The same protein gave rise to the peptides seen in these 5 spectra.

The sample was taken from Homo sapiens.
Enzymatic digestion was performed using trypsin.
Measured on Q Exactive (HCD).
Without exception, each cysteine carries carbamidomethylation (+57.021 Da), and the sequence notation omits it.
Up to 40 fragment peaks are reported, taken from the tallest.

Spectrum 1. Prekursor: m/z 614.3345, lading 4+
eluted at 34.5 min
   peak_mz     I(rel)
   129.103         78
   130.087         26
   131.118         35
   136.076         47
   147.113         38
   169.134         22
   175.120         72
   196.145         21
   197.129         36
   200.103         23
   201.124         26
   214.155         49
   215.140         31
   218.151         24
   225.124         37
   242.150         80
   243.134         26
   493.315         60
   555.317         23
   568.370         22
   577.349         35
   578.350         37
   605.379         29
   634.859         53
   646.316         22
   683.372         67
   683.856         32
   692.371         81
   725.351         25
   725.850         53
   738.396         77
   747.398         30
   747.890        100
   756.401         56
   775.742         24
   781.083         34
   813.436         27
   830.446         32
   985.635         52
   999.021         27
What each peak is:
147.113,y1 +K
568.370,y4 +RHK
577.349,y10^2
634.859,y11^2 +D
692.371,y12^2 +D
756.401,y13^2 +Q
738.396,y19^3
781.083,y20^3 +Q
242.150,b2 +LQ
555.317,b5 +LEA
683.372,b6 +Q
830.446,b7 +F
129.103,y1-H2O
130.087,y1-NH3
683.856,y12-NH3^2
747.398,y13-H2O^2
747.890,y13-NH3^2
225.124,b2-NH3
214.155,a2
200.103,AQ internal
201.124,IS internal
215.140,LE-CO internal
243.134,LE internal
Best candidate: LQLEAQFLQDDISAAKDRHKK, 0.99

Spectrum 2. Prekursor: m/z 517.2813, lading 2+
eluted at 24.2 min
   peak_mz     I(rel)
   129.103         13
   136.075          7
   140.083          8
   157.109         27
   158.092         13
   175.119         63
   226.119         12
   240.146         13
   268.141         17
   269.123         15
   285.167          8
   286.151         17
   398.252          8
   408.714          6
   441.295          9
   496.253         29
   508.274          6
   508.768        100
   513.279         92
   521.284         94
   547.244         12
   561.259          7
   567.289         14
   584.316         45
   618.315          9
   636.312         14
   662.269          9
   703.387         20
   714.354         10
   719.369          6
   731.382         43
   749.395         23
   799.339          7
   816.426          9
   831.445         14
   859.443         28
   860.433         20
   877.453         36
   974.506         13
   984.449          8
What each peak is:
175.119,y1 +R
521.284,y4 +AFQ
636.312,y5 +D
749.395,y6 +L
877.453,y7 +Q
285.167,b2 +RQ
398.252,b3 +L
513.279,b4 +D
584.316,b5 +A
731.382,b6 +F
859.443,b7 +Q
157.109,y1-H2O
158.092,y1-NH3
286.151,y2-NH3
860.433,y7-NH3
268.141,b2-NH3
496.253,b4-NH3
567.289,b5-NH3
714.354,b6-NH3
703.387,a6
831.445,a7
508.274,prec-H2O^2
508.768,prec-NH3^2
Best candidate: RQLDAFQR, 0.99

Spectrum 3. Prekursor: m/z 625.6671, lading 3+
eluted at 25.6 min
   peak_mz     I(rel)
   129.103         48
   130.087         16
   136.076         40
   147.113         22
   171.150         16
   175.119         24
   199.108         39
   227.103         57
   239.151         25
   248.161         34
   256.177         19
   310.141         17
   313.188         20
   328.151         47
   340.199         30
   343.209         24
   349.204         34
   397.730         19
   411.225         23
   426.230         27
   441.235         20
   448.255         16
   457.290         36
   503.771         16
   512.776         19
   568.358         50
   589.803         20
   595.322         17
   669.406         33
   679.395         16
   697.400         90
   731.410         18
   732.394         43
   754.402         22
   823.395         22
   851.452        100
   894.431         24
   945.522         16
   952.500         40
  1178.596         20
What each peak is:
147.113,y1 +K
248.161,y2 +T
411.225,y3 +Y
754.402,y6 +TEL
851.452,y7 +P
426.230,y7^2
952.500,y8 +T
1178.596,y10 +PE
589.803,y10^2
256.177,b2 +VR
343.209,b3 +S
568.358,b5 +PK
697.400,b6 +E
349.204,b6^2
397.730,b7^2 +P
512.776,b9^2 +ET
129.103,y1-H2O
130.087,y1-NH3
239.151,b2-NH3
679.395,b6-H2O
340.199,b6-H2O^2
503.771,b9-H2O^2
669.406,a6
199.108,TP internal
227.103,EP internal
310.141,PET-H2O internal
313.188,SPK internal
328.151,PET internal
441.235,PTEL internal
136.076,immonium Y
Best candidate: VRSPKEPETPTELYTK, 0.99

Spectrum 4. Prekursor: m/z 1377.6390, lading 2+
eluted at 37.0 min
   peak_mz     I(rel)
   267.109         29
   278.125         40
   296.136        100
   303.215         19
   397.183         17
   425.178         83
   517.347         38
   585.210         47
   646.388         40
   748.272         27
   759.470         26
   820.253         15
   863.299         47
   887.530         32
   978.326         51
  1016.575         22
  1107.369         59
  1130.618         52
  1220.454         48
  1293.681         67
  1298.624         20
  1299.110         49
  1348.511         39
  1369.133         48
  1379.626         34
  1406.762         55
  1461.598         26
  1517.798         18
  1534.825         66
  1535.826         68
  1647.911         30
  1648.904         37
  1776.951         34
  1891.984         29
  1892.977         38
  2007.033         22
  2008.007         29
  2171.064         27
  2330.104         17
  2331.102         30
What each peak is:
303.215,y2 +RK
517.347,y4 +TL
646.388,y5 +E
759.470,y6 +I
887.530,y7 +Q
1016.575,y8 +E
1130.618,y9 +N
1293.681,y10 +Y
1406.762,y11 +L
1534.825,y12 +Q
1647.911,y13 +I
1776.951,y14 +E
1891.984,y15 +D
2330.104,y18 +CYD
296.136,b3 +SAH
425.178,b4 +E
585.210,b5 +C
748.272,b6 +Y
863.299,b7 +D
978.326,b8 +D
1107.369,b9 +E
1220.454,b10 +I
1348.511,b11 +Q
1461.598,b12 +L
1517.798,y12-NH3
278.125,b3-H2O
397.183,a4
1369.133,prec-NH3^2
267.109,HE internal
1535.826,y12+i
1648.904,y13+i
1892.977,y15+i
2331.102,y18+i
Best candidate: SAHECYDDEIQLYNEQIETLRK, 0.99

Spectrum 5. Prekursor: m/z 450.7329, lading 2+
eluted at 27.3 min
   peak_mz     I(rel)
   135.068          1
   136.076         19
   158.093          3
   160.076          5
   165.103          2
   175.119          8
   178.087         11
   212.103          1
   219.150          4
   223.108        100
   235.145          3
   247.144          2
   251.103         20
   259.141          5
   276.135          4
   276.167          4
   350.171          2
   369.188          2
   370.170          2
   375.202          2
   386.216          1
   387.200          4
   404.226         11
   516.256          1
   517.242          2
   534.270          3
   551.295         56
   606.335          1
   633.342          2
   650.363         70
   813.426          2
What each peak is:
175.119,y1 +R
276.167,y2 +T
404.226,y3 +Q
551.295,y4 +F
650.363,y5 +V
813.426,y6 +Y
251.103,b2 +SY
350.171,b3 +V
158.093,y1-NH3
259.141,y2-NH3
386.216,y3-H2O
387.200,y3-NH3
534.270,y4-NH3
633.342,y5-NH3
223.108,a2
219.150,VF-CO internal
247.144,VF internal
276.135,FQ internal
375.202,VFQ internal
136.076,immonium Y
Best candidate: SYVFQTR, 0.99

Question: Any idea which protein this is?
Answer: Filensin (BFSP1, Q12934).

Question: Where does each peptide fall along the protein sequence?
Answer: SYVFQTR (5-11), RQLDAFQR (70-77), LQLEAQFLQDDISAAKDRHKK (158-178), SAHECYDDEIQLYNEQIETLRK (255-276), VRSPKEPETPTELYTK (452-467).

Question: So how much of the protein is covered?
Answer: Residues covered: 74; residues in the protein: 665; coverage: 11%.